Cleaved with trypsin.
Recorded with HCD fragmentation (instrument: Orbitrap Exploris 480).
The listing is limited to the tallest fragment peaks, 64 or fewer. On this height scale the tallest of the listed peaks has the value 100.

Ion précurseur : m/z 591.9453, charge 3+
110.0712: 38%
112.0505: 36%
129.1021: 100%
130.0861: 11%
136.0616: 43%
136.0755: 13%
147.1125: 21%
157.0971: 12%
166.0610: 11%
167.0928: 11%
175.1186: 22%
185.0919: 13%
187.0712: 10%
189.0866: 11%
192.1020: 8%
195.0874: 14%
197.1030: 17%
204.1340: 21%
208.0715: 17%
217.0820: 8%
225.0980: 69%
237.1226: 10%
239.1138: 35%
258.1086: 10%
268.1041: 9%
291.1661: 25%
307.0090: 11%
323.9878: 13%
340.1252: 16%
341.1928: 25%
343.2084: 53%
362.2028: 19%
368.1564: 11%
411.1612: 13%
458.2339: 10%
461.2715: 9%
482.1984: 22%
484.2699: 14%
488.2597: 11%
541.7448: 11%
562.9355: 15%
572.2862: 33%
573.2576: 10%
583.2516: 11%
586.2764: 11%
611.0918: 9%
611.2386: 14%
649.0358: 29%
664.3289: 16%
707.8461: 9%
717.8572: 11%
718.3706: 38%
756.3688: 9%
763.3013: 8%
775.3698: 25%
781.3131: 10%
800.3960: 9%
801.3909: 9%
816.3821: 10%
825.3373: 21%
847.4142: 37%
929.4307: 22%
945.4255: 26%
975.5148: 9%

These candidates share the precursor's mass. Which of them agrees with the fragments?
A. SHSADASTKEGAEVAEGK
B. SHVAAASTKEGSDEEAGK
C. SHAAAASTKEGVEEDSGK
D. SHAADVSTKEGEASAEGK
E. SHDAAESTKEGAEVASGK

E, peptide SHDAAESTKEGAEVASGK. b and y ion matches: 5 for A, 5 for B, 5 for C, 6 for D and 16 for E.

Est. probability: 0.99
Matched peaks:
110.07,H immonium
129.10,y1-H2O
130.09,y1-NH3
147.11,y1
197.10,a2
204.13,y2
225.10,b2
258.11,DAA internal
291.17,y3
340.13,b3
362.20,y4
411.16,b4
461.27,y5
482.20,b5
488.26,y10++
562.94,y17+++
586.28,p-NH3+++
611.24,b6
717.86,y15++
718.37,y8
775.37,y16++
781.31,b8-H2O
847.41,y9
975.51,y10